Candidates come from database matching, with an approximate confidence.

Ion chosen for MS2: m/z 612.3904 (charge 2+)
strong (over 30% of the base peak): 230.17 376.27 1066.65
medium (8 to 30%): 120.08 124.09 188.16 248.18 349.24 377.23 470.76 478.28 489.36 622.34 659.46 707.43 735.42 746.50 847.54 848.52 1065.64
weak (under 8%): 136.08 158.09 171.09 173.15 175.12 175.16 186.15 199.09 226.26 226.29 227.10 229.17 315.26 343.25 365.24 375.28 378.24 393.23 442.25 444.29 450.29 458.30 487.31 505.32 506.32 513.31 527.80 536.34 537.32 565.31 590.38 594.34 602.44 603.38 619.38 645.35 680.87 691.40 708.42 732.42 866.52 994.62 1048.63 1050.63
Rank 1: (tmt)-FTSGIIK(tmt)
Match probability: 99%
Other candidates: none in contention
PTMs: a TMT 6/10/11-plex tag on the N-terminus and a TMT 6/10/11-plex tag on K7 | Calculated mass: 1222.7691 Da | Cleavages seen: 6 of 6 | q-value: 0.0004 | Protein match: Abnormal spindle-like microcephaly-associated protein (ASPM, Q8IZT6) | Measured neutral mass: 1222.766 Da | Order not shown by the fragments: none
Peak annotations: 376.27 -> y1, 489.36 -> y2, 602.44 -> y3, 659.46 -> y4, 746.50 -> y5, 847.54 -> y6, 377.23 -> b1, 478.28 -> b2, 565.31 -> b3, 622.34 -> b4, 735.42 -> b5, 848.52 -> b6, 365.24 -> y5-NH3^2+, 349.24 -> a1, 450.29 -> a2, 537.32 -> a3, 594.34 -> a4, 603.38 -> prec-H2O^2+, 120.08 -> immonium F, 230.17 -> tag ion

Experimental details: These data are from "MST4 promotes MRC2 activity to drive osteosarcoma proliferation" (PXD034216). Sample organism: Homo sapiens. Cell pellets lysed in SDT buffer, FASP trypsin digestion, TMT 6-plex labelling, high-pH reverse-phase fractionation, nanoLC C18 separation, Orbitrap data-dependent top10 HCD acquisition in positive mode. The sample: strain: SaOS-2; material: osteosarcoma cells; tmt mix: MST4 overexpression and empty vector control, three replicates each. Proteins were subjected to digestion with trypsin. Recorded with HCD fragmentation (instrument: Orbitrap Fusion).